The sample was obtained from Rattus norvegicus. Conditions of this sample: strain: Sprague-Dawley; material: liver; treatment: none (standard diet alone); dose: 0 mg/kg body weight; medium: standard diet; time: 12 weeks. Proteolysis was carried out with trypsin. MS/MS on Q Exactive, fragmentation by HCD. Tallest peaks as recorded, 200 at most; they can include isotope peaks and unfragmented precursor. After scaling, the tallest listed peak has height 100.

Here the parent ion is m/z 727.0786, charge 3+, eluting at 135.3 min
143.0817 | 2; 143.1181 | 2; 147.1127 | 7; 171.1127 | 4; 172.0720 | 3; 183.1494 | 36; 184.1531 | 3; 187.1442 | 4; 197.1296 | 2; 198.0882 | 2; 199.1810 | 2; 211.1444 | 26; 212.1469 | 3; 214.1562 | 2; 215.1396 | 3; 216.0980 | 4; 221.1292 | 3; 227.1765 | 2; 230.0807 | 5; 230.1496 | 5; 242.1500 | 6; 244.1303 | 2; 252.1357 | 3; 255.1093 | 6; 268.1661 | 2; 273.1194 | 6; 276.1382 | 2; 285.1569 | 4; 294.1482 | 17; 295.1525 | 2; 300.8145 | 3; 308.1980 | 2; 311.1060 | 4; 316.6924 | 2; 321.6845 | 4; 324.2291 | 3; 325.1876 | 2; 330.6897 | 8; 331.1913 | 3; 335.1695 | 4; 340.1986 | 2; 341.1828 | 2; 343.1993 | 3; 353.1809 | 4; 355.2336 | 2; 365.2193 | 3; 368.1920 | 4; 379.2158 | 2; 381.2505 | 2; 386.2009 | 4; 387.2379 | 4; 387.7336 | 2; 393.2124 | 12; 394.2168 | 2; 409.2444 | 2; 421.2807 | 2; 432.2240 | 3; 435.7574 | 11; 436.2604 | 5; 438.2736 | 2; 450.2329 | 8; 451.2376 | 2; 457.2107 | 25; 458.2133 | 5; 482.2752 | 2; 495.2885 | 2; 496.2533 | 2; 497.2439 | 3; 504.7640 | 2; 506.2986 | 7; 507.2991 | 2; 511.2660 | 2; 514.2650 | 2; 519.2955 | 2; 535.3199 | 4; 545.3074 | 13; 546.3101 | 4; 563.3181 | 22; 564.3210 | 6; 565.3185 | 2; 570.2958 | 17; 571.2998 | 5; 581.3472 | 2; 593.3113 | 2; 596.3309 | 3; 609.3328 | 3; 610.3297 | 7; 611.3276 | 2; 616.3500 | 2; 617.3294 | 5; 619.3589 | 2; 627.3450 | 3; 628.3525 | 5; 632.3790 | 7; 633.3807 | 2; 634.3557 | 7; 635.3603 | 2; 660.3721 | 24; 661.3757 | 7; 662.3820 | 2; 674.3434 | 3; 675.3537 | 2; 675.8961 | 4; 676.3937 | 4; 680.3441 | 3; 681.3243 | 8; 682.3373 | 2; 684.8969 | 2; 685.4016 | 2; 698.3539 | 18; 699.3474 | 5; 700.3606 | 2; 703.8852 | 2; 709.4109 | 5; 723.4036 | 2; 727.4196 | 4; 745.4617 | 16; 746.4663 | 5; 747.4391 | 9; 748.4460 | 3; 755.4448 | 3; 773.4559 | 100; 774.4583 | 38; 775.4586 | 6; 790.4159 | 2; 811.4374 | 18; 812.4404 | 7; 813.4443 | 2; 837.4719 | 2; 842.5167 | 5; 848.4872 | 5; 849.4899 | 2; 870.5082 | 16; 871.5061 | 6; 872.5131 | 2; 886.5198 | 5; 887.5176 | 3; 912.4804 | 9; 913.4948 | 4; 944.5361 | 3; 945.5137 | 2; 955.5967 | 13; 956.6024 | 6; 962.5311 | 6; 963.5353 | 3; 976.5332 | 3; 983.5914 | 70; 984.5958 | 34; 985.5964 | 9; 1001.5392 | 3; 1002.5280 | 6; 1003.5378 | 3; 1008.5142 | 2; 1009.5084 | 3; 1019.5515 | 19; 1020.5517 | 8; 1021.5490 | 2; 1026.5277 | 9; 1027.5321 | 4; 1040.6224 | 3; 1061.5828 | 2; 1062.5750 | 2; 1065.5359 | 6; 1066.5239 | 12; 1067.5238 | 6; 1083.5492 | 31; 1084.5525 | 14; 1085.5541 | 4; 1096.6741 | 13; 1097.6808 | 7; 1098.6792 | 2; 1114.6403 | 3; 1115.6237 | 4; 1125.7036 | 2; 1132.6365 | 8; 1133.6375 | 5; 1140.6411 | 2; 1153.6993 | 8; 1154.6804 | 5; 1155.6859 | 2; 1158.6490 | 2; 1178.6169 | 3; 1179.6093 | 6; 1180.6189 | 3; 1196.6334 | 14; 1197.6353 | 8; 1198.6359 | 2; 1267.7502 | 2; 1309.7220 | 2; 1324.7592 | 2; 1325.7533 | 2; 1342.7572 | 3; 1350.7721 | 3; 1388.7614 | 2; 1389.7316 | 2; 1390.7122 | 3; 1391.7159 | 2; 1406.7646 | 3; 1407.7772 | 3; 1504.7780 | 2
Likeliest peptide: LPPGPTPLPIIGNTLQIYM(ox)K
Posterior probability: 0.95
Close rivals: PLPGPTPLPIIGNTLQIYM(ox)K (prob. 0.05)
Mods: oxidation on M19; Molecular formula: C102H167N23O27S; Calculated monoisotopic mass: 2178.2122 Da; Mass error: +0.8 ppm; Explained intensity: 81%; Cleavages seen: 17 of 19; Organism: Rattus norvegicus; Residues whose order the peaks leave open: L1-P2, P5-T6
What each peak is for the first candidate: 773.4559 [b8], 983.5914 [b10], 774.4583 [b8 M+1], 183.1494 [a2], 984.5958 [b10 M+1], 1083.5492 [y9], 211.1444 [b2], 457.2107 [y3], 660.3721 [b7], 563.3181 [b6], 1019.5515 [y9-CH4SO], 698.3539 [y5], 811.4374 [y6], 570.2958 [y4], 294.1482 [y2], 745.4617 [a8], 870.5082 [b9], 1084.5525 [y9 M+1], 1196.6334 [y10], 1096.6741 [b11], 545.3074 [b6-H2O], 955.5967 [a10], 1066.5239 [y9-NH3], 393.2124 [y3-CH4SO], 1026.5277 [y8], 912.4804 [y7], 985.5964 [b10 M+2], 747.4391 [y6-CH4SO], 681.3243 [y5-NH3], 1153.6993 [b12], 1020.5517 [y9-CH4SO M+1], 1197.6353 [y10 M+1], 1132.6365 [y10-CH4SO], 450.2329 [internal PPGPT], 634.3557 [y5-CH4SO], 661.3757 [b7 M+1], 812.4404 [y6 M+1], 147.1127 [y1], 506.2986 [y4-CH4SO], 632.3790 [a7], 1097.6808 [b11 M+1], 775.4586 [b8 M+2], 956.6024 [a10 M+1], 962.5311 [y8-CH4SO], 1065.5359 [y9-H2O], 242.1500 [internal LQ], 1179.6093 [y10-NH3], 871.5061 [b9 M+1], 564.3210 [b6 M+1], 273.1194 [internal GNT], 1067.5238 [y9-NH3 M+1], 255.1093 [internal GNT-H2O], 458.2133 [y3 M+1], 746.4663 [a8 M+1], 842.5167 [a9], 230.1496 [y2-CH4SO], 1133.6375 [y10-CH4SO M+1], 571.2998 [y4 M+1], 848.4872 [y7-CH4SO], 216.0980 [internal NT], 1027.5321 [y8 M+1], 386.2009 [internal IGNT], 187.1442 [internal TL-CO], 311.1060 [internal YM(ox)], 1085.5541 [y9 M+2], 535.3199 [a6], 353.1809 [internal PGPT], 285.1569 [internal IGN], 546.3101 [b6-H2O M+1], 171.1127 [internal IG], 324.2291 [internal LPI], 748.4460 [y6-CH4SO M+1], 184.1531 [a2 M+1], 976.5332 [y18-NH3 2+], 1350.7721 [b14-H2O], 1009.5084 [y8-NH3], 1180.6189 [y10-NH3 M+1], 212.1469 [b2 M+1], 365.2193 [b4], 963.5353 [y8-CH4SO M+1], 343.1993 [internal TLQ], 1407.7772 [y12 M+1], 1406.7646 [y12], 1178.6169 [y10-H2O], 215.1396 [internal TL], 172.0720 [internal GN], 755.4448 [b8-H2O], 252.1357 [internal PPG], 633.3807 [a7 M+1], 197.1296 [internal TL-H2O], 1198.6359 [y10 M+2], 1098.6792 [b11 M+2], 1389.7316 [y12-NH3], 198.0882 [internal NT-H2O], 394.2168 [y3-CH4SO M+1], 381.2505 [internal PIIG], 325.1876 [internal TLQ-H2O], 276.1382 [y2-H2O], 1309.7220 [y11], 507.2991 [y4-CH4SO M+1], 421.2807 [internal PLPI], 504.7640 [y8-H2O 2+], 1388.7614 [y12-H2O], 813.4443 [y6 M+2], 1267.7502 [b13], 872.5131 [b9 M+2], 199.1810 [internal II-CO], 662.3820 [b7 M+2], 495.2885 [internal PIIGN], 409.2444 [internal PTPL], 1125.7036 [a12], 1008.5142 [y8-H2O], 143.1181 [internal IG-CO], 451.2376 [internal PPGPT M+1], 635.3603 [y5-CH4SO M+1], 849.4899 [y7-CH4SO M+1], 295.1525 [y2 M+1], 308.1980 [b3], 214.1562 [internal LQ-CO], 703.8852 [y12 2+], 1021.5490 [y9-CH4SO M+2], 355.2336 [internal LQI], 227.1765 [internal II]